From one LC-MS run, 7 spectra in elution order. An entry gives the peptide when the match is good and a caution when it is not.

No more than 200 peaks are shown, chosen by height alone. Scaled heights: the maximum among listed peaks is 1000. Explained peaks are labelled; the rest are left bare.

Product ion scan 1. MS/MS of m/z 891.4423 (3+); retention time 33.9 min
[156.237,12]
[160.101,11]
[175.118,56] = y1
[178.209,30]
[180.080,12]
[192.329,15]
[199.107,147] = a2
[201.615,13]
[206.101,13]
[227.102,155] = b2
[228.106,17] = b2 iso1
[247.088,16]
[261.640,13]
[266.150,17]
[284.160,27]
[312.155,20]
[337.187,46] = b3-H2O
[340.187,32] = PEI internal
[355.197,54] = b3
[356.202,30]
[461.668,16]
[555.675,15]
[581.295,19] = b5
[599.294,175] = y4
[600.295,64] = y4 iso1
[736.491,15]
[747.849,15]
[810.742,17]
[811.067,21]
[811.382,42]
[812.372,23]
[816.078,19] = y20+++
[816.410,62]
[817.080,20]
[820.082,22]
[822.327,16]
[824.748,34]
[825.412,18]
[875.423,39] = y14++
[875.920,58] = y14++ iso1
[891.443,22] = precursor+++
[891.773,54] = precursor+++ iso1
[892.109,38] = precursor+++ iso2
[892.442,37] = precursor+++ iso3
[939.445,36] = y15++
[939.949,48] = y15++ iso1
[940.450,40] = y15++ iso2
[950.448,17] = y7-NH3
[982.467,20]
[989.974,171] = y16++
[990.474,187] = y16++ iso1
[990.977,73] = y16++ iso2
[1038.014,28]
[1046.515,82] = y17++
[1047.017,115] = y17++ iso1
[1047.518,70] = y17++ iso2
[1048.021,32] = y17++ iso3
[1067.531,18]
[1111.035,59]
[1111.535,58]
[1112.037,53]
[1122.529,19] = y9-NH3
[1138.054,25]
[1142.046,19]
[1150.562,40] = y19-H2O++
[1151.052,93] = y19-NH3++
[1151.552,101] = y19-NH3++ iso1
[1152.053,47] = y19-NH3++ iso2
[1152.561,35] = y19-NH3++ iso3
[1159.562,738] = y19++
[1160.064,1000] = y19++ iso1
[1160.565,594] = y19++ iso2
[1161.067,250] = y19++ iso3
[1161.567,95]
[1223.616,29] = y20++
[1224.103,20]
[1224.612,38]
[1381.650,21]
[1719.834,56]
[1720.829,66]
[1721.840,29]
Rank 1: [Delta:H(2)C(2)]-AEKPEITQGYNLYATRPDFYNR
Posterior probability: 0.35

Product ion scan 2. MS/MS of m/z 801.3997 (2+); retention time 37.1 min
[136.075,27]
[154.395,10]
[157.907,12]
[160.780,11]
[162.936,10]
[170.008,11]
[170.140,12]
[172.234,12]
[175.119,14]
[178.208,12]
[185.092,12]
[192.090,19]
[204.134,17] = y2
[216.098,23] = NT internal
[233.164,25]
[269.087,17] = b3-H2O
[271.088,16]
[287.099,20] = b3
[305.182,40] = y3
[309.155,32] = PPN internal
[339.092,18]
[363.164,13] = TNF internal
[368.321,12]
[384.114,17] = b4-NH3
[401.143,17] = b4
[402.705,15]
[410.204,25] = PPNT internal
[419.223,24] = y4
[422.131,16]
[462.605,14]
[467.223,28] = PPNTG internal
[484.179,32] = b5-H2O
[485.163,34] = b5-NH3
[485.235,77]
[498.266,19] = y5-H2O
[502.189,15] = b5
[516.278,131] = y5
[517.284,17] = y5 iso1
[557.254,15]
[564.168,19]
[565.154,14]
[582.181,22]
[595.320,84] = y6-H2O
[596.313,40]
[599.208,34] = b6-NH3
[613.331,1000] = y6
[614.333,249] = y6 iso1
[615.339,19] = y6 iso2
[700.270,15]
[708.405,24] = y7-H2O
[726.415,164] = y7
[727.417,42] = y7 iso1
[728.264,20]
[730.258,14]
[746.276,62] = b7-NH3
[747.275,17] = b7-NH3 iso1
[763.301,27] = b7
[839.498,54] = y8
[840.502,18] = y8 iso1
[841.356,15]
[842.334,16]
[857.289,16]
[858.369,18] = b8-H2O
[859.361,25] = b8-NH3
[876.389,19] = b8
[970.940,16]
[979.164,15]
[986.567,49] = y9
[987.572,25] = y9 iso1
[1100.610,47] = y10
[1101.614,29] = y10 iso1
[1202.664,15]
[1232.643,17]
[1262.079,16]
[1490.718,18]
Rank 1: N[Deamidated]GNNTNFILPPNTGK
Posterior probability: 0.70
Close rivals: NGN[Deamidated]NTNFILPPNTGK (prob. 0.25)
Protein match: Regulator of chromosome condensation, RCC1 (Fjoh_1189, A5FKP6)
Protein positions: 1534-1548
Protein's organism: Flavobacterium johnsoniae

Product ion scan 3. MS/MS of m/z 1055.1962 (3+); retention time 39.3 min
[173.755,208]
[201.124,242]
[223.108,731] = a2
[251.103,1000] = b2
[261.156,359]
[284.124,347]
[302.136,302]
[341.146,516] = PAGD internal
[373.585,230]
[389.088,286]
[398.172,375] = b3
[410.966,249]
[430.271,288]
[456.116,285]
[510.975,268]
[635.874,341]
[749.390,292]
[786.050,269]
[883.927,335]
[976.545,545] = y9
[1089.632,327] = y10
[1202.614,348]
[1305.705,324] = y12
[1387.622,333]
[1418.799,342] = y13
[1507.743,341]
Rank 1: SYFIADESTAAGQ[Deamidated]QFKLTDIPAGDYVKVK
Posterior probability: 0.25
Close rivals: SYFIADESTAAGQQ[Deamidated]FKLTDIPAGDYVKVK (prob. 0.25); SYFIADESTAAGQQFKLTDIPAGDYVKVK as its M+1 isotope (prob. 0.05)

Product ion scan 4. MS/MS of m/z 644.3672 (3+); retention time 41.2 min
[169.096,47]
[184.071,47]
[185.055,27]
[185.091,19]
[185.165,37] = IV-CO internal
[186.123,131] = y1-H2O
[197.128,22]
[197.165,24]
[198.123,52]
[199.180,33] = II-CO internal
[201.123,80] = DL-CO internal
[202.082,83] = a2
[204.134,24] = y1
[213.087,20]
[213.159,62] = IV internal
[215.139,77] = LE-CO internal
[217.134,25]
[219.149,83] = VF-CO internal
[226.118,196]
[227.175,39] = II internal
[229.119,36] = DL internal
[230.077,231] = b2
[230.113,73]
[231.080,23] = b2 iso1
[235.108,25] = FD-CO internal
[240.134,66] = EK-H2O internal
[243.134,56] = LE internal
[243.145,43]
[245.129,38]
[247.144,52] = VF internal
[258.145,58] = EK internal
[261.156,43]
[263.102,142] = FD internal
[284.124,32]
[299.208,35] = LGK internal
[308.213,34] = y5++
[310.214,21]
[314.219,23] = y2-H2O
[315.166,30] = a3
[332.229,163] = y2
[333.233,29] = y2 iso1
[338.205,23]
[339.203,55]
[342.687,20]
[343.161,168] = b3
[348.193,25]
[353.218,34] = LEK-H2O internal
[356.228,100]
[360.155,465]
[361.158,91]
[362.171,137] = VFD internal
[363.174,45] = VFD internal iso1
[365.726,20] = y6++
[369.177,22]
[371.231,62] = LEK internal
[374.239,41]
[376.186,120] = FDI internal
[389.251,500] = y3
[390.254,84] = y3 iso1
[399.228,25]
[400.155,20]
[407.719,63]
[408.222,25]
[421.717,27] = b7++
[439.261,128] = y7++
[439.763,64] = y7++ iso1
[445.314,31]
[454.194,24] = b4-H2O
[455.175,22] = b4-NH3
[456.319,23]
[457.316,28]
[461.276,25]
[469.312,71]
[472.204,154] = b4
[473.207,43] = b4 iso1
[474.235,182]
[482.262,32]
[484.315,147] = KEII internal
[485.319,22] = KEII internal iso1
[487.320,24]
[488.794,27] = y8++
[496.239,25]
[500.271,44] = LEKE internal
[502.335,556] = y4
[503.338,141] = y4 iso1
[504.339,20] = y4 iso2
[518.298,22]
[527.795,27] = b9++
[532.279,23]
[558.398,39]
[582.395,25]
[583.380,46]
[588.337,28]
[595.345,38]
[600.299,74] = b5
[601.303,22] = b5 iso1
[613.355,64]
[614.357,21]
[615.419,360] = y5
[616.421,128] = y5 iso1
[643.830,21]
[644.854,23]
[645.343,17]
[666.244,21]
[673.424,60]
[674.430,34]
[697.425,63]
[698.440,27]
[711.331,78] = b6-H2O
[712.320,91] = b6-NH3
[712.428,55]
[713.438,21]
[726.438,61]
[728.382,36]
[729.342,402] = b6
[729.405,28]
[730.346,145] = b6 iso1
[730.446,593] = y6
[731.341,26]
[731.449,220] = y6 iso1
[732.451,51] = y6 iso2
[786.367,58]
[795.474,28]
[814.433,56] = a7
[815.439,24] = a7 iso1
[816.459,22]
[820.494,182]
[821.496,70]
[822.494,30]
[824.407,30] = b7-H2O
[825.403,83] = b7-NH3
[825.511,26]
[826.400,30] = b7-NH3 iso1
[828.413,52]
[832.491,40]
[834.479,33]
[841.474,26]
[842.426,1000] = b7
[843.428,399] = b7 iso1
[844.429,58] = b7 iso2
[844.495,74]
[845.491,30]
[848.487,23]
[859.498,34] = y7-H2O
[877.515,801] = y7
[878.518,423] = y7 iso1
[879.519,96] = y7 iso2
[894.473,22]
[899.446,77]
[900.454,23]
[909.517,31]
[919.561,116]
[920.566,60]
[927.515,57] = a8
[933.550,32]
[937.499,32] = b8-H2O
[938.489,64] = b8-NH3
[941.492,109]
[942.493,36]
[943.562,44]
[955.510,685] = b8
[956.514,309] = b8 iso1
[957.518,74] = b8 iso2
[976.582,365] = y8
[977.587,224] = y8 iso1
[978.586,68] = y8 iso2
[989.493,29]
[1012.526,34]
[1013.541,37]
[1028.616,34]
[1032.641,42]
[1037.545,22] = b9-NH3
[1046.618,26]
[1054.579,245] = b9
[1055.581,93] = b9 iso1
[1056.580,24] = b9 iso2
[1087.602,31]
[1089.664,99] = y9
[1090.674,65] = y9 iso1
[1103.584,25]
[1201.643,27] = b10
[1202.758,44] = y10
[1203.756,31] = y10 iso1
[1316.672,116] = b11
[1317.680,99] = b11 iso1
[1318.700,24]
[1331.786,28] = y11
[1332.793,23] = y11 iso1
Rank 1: NDLEKEIIVFDILGKK[Carbamidomethyl]
Posterior probability: 0.50
Close rivals: NDLEKEIIVFDILGK[Carbamidomethyl]K (prob. 0.25)

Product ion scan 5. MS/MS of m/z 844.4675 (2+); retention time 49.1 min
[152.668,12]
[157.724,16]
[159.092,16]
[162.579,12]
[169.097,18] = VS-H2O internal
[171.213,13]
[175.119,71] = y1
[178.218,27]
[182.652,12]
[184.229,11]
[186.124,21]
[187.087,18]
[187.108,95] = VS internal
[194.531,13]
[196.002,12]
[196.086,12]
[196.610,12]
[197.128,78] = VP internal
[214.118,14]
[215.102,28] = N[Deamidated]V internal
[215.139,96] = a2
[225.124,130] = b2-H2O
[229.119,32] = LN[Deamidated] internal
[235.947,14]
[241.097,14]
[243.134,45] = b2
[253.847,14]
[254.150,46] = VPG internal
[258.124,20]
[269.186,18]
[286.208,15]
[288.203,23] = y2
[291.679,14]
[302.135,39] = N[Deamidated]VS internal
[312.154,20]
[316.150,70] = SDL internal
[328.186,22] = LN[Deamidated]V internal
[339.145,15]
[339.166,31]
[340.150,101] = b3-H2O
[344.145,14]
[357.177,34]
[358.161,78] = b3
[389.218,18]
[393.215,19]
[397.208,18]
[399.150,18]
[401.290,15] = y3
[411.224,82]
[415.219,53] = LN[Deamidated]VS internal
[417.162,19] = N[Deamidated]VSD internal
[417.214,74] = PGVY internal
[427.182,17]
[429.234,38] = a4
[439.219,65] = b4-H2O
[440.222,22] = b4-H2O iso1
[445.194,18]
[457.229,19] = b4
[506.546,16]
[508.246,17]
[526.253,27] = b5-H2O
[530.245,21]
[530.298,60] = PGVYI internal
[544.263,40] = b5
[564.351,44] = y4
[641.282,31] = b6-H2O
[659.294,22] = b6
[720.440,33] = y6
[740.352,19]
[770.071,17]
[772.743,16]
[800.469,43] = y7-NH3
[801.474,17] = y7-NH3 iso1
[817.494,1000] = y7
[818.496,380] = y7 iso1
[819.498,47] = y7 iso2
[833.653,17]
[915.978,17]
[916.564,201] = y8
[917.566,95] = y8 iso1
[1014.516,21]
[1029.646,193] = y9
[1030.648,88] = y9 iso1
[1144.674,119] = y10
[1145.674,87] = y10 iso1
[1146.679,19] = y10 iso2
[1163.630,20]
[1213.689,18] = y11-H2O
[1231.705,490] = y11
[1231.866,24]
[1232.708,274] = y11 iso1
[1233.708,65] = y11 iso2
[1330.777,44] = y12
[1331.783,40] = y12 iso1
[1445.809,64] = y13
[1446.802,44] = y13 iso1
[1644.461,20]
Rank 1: ELN[Deamidated]VSDLVPGVYIIR
Posterior probability: 0.99
Elemental formula: C77H126N18O24
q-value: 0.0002
Protein match: Secretion system C-terminal sorting domain-containing protein (Fjoh_0547, A5FMH8)
Protein positions: 83-97
Protein's organism: Flavobacterium johnsoniae

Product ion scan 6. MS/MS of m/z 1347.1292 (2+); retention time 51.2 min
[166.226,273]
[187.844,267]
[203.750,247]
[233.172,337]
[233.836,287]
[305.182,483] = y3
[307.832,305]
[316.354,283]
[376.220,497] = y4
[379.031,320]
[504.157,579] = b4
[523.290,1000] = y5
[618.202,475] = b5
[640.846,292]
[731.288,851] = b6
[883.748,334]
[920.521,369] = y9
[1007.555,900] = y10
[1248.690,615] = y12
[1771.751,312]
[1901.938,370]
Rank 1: C[Carbamidomethyl]VN[Ammonia-loss]M[Oxidation]NLQDDNEILQSGNLIFAGTK
Posterior probability: 0.20
Close rivals: C[Carbamidomethyl]VNM[Oxidation]N[Ammonia-loss]LQDDNEILQSGNLIFAGTK (prob. 0.15)

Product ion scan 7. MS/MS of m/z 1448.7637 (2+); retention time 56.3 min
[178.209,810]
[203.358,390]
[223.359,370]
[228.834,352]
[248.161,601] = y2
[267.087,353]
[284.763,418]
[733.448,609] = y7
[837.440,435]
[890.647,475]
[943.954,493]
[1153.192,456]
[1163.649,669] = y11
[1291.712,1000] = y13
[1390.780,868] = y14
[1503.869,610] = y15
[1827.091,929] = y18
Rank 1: SFEFTNTGDAPLLIVGAESTLSSIVVTK
Posterior probability: 0.90
Elemental formula: C130H210N30O44
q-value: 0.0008
Protein match: DUF1573 domain-containing protein (Fjoh_2277, A5FHL9)
Protein positions: 60-87
Protein's organism: Flavobacterium johnsoniae

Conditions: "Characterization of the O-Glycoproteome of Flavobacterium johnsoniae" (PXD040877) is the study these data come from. The sample was taken from Flavobacterium johnsoniae UW101. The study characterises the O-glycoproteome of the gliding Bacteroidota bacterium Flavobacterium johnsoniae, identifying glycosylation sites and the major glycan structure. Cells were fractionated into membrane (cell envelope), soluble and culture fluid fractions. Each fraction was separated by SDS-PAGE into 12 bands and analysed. Sample conditions: strain: UW101; extract: SDS-PAGE gel bands, trypsin digest. The protease here was trypsin. MS/MS acquired on Orbitrap Fusion Lumos.